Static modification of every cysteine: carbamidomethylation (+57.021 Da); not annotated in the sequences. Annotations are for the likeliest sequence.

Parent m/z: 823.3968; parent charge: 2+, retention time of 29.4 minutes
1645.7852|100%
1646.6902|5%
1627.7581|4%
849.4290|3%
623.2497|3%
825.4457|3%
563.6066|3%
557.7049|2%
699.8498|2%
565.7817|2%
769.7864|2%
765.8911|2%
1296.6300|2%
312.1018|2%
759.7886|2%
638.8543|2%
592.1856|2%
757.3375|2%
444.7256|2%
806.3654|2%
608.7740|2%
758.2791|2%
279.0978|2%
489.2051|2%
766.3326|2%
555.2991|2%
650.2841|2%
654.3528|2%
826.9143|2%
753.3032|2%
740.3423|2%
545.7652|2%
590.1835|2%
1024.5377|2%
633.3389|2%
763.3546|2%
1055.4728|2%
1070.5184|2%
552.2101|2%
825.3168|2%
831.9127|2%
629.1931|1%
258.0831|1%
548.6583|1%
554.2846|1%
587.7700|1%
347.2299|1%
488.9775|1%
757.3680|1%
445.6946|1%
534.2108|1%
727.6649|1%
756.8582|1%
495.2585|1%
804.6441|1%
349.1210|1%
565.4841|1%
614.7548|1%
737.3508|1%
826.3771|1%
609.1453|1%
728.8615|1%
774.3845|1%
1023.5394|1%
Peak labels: parent = 1645.7852, b8 = 849.4290, b6 = 623.2497, y13-H2O^2 = 699.8498, y14^2 = 765.8911, b9-H2O^2 = 444.7256, b12^2 = 650.2841, y6 = 740.3423, y9 M+1 = 1024.5377, b5 = 552.2101, y3 = 347.2299, y14-NH3^2 = 757.3680, b5-H2O = 534.2108, y9 = 1023.5394
Top hit: DNGQHALIGYDDLSK
P(correct): 0.90
Also possible: nothing close
PTMs: none; Formula: C70H108N20O26; Monoisotopic mass: 1644.7744 Da; Mass error: +2.8 ppm; Intensity explained: 58%; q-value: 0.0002; Neutral mass: 1644.779 Da; Residues the ladder does not order: N2-H5, Y10-D12, L13-K15

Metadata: The sample is from Brucella abortus. Cells lysed with DDM buffer and sonicated; avidin blocking; MpcA-StrepTag affinity purification on MagStrep XT beads; FASP tryptic digestion; LC-MS/MS on a timsTOF Pro. Sample details: material: cell lysate; extract: Strep-tag affinity pull-down of MpcA (MagStrep XT beads). The protease used was trypsin. The data come from timsTOF Pro.